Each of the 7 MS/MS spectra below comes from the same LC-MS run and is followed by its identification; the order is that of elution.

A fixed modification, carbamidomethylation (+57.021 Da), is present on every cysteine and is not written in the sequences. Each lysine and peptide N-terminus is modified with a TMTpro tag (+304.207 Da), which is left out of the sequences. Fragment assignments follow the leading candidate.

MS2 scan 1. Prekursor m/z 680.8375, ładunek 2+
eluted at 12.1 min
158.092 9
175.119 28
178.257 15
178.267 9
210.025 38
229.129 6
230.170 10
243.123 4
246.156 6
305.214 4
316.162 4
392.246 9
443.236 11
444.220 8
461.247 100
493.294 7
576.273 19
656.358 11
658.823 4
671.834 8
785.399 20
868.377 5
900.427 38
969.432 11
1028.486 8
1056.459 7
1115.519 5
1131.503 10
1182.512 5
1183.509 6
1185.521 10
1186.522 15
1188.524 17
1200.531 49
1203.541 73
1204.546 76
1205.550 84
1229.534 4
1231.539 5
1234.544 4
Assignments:
mz,ion
175.119,y1
246.156,y2
461.247,y4
576.273,y5
868.377,y7
969.432,y8
392.246,b1
493.294,b2
656.358,b3
785.399,b4
900.427,b5
1028.486,b6
1115.519,b7
158.092,y1-NH3
229.129,y2-NH3
316.162,y3-NH3
443.236,y4-H2O
444.220,y4-NH3
671.834,precursor-H2O²⁺
305.214,intact tag
Suggested sequence: STYEDQSAR
Reliability: 0.99
Error: +1.0 ppm
Matched intensity: 42%
Bonds covered: 8 of 8
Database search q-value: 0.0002
Neutral mass: 1359.660 Da

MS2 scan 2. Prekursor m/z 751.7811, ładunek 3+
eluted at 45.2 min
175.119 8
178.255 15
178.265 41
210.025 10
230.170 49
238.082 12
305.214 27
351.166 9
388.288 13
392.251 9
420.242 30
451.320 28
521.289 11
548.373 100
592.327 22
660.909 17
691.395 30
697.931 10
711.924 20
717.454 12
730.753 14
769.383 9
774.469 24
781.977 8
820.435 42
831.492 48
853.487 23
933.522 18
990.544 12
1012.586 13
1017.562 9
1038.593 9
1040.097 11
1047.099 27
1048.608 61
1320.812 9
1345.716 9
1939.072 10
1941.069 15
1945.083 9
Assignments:
mz,ion
451.320,y1
548.373,y2
774.469,y4
831.492,y5
1320.812,y7
660.909,y7²⁺
717.454,y8²⁺
781.977,y9²⁺
420.242,b1
521.289,b2
592.327,b3
691.395,b4
820.435,b5
933.522,b6
990.544,b7
711.924,b8²⁺
853.487,b11²⁺
392.251,a1
305.214,intact tag
Suggested sequence: DTAVELGKGPEPK
Reliability: 0.99
Error: +0.7 ppm
Matched intensity: 57%
Bonds covered: 11 of 12
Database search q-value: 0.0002
Neutral mass: 2252.321 Da

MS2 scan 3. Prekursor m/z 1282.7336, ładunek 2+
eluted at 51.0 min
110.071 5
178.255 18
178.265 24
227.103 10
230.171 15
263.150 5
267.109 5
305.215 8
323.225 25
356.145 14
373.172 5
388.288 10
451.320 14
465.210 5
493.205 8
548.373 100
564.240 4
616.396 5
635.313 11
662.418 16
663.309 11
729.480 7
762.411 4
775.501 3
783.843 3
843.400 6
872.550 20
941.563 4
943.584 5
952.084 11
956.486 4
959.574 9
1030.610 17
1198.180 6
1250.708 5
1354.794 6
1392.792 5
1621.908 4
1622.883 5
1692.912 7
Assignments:
mz,ion
451.320,y1
548.373,y2
662.418,y3
775.501,y4
872.550,y5
943.584,y6
1692.912,b13
356.145,PEE internal
465.210,EHPT internal
493.205,PEEH internal
110.071,H immonium
305.215,intact tag
Suggested sequence: VAPEEHPTLLTEAPLNPK
Reliability: 0.90
Error: +0.8 ppm
Matched intensity: 46%
Bonds covered: 6 of 17
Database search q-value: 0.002
Neutral mass: 2563.453 Da

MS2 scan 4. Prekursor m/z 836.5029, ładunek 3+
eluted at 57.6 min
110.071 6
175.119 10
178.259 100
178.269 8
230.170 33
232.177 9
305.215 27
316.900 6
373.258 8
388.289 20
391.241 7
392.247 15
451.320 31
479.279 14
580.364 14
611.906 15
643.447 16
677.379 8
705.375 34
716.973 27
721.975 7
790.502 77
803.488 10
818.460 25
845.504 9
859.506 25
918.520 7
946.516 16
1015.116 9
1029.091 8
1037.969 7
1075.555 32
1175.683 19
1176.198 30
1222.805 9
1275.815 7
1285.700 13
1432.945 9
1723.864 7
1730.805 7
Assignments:
mz,ion
451.320,y1
580.364,y2
790.502,y4
1222.805,y5
611.906,y5²⁺
1432.945,y7
716.973,y7²⁺
1015.116,y12²⁺
392.247,b1
479.279,b2
705.375,b4
818.460,b5
946.516,b6
1075.555,b7
1285.700,b9
859.506,b10²⁺
1029.091,b13²⁺
677.379,a4
918.520,a6
643.447,PIK internal
305.215,intact tag
Suggested sequence: SSPEIQEPIKPLEK
Reliability: 0.99
Error: +1.6 ppm
Matched intensity: 58%
Bonds covered: 10 of 13
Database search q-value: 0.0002
Neutral mass: 2506.487 Da

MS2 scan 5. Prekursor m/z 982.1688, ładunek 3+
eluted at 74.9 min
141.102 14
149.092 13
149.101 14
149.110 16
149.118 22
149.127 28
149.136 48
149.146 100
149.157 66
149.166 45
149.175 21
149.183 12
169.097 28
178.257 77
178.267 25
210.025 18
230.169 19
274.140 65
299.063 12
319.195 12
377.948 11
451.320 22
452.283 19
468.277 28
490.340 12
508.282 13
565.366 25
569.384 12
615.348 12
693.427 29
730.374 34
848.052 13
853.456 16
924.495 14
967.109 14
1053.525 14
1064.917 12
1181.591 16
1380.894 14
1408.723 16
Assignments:
mz,ion
274.140,y3
452.283,b1
565.366,b2
693.427,b3
853.456,b4
924.495,b5
1053.525,b6
1181.591,b7
1408.723,b9
Suggested sequence: FLQCAEQVQPPSSPTTGEAQPLPAS
Reliability: 0.90
Error: +8.0 ppm
Matched intensity: 21%
Bonds covered: 9 of 24
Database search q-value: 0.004
Neutral mass: 2943.485 Da

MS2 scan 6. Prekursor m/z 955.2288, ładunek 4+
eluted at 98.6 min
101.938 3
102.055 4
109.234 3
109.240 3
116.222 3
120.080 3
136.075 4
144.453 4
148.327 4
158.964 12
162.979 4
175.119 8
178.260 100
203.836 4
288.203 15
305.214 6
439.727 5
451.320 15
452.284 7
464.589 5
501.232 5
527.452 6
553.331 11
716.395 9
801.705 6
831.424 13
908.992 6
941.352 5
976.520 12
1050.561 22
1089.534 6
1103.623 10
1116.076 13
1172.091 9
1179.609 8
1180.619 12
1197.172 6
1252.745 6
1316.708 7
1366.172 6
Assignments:
mz,ion
175.119,y1
288.203,y2
1103.623,y9
976.520,y16²⁺
1179.609,y19²⁺
452.284,b1
553.331,b2
716.395,b3
831.424,b4
102.055,E immonium
120.080,F immonium
136.075,Y immonium
305.214,intact tag
Suggested sequence: FTYDQEGDSLQMFHTLERPDQAFQIVELR
Reliability: 0.90
Error: +3.1 ppm
Matched intensity: 28%
Bonds covered: 9 of 28
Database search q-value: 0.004
Neutral mass: 3816.886 Da

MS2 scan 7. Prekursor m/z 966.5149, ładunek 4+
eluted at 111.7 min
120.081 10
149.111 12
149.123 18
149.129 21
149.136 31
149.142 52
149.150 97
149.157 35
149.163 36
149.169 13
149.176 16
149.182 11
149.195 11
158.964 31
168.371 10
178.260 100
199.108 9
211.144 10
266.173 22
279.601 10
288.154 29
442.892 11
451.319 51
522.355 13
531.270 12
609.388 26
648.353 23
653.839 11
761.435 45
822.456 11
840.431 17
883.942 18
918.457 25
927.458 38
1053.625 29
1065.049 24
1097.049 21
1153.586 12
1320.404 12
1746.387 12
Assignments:
mz,ion
451.319,y1
522.355,y2
609.388,y3
1053.625,y7
840.431,b9²⁺
883.942,b10²⁺
927.458,b11²⁺
1097.049,b14²⁺
1153.586,b15²⁺
918.457,b11-H2O²⁺
120.081,F immonium
Suggested sequence: M(+15.99)KESETFSDSSPIEIIDEFPTFVSAK
Reliability: 0.90
Error: +6.4 ppm
Matched intensity: 26%
Bonds covered: 9 of 25
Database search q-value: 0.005
Neutral mass: 3862.030 Da

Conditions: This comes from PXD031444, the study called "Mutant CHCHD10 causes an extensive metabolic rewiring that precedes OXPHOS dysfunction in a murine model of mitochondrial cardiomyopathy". Origin (species): Mus musculus. Sample details: material: heart. The proteins were cleaved with trypsin. MS2 spectra: HCD, acquired on Orbitrap Fusion Lumos.